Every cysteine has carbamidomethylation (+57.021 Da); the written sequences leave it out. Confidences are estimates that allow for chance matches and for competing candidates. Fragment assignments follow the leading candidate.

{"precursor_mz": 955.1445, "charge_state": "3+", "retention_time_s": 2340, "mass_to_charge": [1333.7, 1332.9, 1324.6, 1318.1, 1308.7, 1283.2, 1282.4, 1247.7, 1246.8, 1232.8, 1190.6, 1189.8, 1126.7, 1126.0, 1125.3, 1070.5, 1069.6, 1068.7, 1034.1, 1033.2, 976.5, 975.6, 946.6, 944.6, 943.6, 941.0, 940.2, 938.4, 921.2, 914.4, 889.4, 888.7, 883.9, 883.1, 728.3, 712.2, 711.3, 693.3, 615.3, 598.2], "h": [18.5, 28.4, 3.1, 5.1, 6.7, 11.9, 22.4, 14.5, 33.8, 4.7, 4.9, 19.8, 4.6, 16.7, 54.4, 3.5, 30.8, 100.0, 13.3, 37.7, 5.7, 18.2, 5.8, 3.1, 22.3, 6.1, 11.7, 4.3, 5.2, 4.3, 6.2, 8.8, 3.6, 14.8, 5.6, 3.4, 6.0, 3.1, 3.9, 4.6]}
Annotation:
1068.7,y19²⁺
1125.3,y20²⁺
1033.2,y18²⁺
1246.8,y22²⁺
1332.9,y24²⁺
1282.4,y23²⁺
1189.8,y21²⁺
975.6,y17²⁺
883.1,y15²⁺
940.2,y16²⁺
888.7,y24³⁺
711.3,b7-NH3
728.3,b7
598.2,b6-NH3
914.4,b9
615.3,b6
712.2,b7-NH3+i
Best match: AQTANEIADANFDFAAEIEESLKPIR - 0.90
Mass error: +2.8 ppm
Explained intensity: 65%
Bond coverage: 10 of 25
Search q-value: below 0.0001
Protein: 4-hydroxy-3-methylbut-2-enyl diphosphate reductase (ispH, A0AAC9W4U9)
Location: 297-322
Protein's organism: Eubacterium limosum
Order taken from the database: A1-Q2, F12-R26

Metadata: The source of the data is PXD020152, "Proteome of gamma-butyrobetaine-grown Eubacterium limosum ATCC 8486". The biological source of the sample is Eubacterium limosum. The proteins underwent trypsin digestion. Instrument | Orbitrap Fusion. Fragments were measured at unit resolution, so match them within 0.5 m/z.